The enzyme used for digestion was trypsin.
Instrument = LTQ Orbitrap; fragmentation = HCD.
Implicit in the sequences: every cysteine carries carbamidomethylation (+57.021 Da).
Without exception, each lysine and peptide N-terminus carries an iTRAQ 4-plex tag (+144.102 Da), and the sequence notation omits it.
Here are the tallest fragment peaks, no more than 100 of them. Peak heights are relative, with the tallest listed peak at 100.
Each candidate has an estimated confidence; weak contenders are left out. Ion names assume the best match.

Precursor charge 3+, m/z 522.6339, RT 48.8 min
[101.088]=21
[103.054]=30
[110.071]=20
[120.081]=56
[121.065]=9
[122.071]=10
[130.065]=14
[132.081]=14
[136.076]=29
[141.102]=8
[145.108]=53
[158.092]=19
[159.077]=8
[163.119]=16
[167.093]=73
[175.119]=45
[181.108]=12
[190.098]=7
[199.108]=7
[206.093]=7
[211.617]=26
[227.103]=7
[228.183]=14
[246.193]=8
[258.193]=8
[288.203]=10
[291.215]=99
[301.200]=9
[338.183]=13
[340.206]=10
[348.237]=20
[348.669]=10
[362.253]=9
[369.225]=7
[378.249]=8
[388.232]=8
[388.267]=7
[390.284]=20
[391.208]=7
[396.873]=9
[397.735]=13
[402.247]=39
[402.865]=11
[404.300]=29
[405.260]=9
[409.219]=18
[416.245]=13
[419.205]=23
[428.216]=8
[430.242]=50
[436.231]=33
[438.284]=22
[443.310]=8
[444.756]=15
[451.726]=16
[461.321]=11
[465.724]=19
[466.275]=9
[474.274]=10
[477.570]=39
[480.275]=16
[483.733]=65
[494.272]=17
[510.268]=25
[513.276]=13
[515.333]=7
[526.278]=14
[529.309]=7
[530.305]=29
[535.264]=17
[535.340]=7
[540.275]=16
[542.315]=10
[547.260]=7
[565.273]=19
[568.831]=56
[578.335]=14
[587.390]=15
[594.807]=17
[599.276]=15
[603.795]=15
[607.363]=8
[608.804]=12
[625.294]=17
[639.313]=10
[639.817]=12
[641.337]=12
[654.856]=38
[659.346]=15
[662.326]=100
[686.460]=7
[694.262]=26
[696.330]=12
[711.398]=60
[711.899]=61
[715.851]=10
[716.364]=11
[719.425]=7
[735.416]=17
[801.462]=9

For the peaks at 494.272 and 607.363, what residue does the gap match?
The residue matching the gap of 113.091 is leucine or isoleucine (L/I), residue mass 113.084.

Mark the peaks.
175.119 = y1, 494.272 = y4, 607.363 = y5, 735.416 = y7, 568.831 = y9++, 654.856 = y11++, 258.193 = b1, 430.242 = b3, 416.245 = b5++, 444.756 = b6++, 480.275 = b7++, 158.092 = y1-NH3, 578.335 = b9-H2O++, 402.247 = a3, 530.305 = int KEGA, 120.081 = immonium F, 145.108 = whole tag

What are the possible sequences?
#1 IGDKEGALTAFR 99%